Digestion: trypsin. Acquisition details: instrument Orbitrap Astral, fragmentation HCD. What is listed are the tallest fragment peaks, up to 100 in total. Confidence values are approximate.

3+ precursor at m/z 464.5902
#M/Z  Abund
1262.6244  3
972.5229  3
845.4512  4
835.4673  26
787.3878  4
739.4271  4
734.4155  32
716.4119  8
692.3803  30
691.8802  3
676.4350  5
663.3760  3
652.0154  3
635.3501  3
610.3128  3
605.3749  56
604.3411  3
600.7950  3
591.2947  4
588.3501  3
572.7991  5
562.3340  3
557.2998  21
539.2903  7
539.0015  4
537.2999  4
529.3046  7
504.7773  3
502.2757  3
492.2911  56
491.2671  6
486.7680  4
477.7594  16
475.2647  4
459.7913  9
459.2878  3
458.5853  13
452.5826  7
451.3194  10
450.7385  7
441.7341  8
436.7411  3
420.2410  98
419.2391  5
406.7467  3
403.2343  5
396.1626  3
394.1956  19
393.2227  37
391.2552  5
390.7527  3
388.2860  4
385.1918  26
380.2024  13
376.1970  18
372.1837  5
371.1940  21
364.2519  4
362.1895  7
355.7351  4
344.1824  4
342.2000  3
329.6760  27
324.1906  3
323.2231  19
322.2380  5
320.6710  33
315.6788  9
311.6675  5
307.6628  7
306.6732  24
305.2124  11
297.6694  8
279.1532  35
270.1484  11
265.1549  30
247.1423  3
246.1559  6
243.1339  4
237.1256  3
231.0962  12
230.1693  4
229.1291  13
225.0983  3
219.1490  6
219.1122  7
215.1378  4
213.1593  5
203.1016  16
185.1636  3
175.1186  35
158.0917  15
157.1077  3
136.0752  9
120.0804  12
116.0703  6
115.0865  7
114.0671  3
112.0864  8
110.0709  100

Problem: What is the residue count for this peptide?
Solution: Its length is 9 residues.

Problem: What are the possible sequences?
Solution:
1. [TMTpro]-N[Deamidated]HTEIVFAR (0.99)

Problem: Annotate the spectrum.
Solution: {"Imm-H": 110.0709, "Imm-R-NH3": 112.0864, "Imm-F": 120.0804, "y1-H2O": 157.1077, "y1-NH3": 158.0917, "y1": 175.1186, "internal IV-CO": 185.1636, "internal TE-CO": 203.1016, "internal IV": 213.1593, "internal EI-CO": 215.1378, "internal FA": 219.1122, "internal VF-CO": 219.1490, "y2-NH3": 229.1291, "internal TE": 231.0962, "internal EI": 243.1339, "y2": 246.1559, "internal VF": 247.1423, "b2-H2O²⁺": 270.1484, "b2²⁺": 279.1532, "whole tag": 305.2124, "b3-H2O²⁺": 320.6710, "internal EIV-H2O": 324.1906, "b3²⁺": 329.6760, "internal EIV": 342.2000, "internal TEI": 344.1824, "y3-NH3": 376.1970, "b4-H2O²⁺": 385.1918, "y3": 393.2227, "b4²⁺": 394.1956, "b1": 420.2410, "b5-H2O²⁺": 441.7341, "b5²⁺": 450.7385, "prec-H2O³⁺": 458.5853, "y4-NH3": 475.2647, "y8-H2O²⁺": 477.7594, "y8²⁺": 486.7680, "b6-H2O²⁺": 491.2671, "y4": 492.2911, "a2": 529.3046, "b2-H2O": 539.2903, "b2": 557.2998, "y5-NH3": 588.3501, "y5": 605.3749, "y6-H2O": 716.4119, "y6": 734.4155, "b4": 787.3878, "y7": 835.4673, "y8": 972.5229}

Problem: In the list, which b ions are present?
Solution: b1, b2, b3, b4 and b5.

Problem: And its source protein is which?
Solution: Sodium/potassium-transporting ATPase subunit alpha-2 (ATP1A2, P50993), residues 681 to 689; it is shared, with other genes numbering 1.

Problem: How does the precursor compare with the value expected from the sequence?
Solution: The error is -3.0 ppm, given a calculated m/z of 464.5916.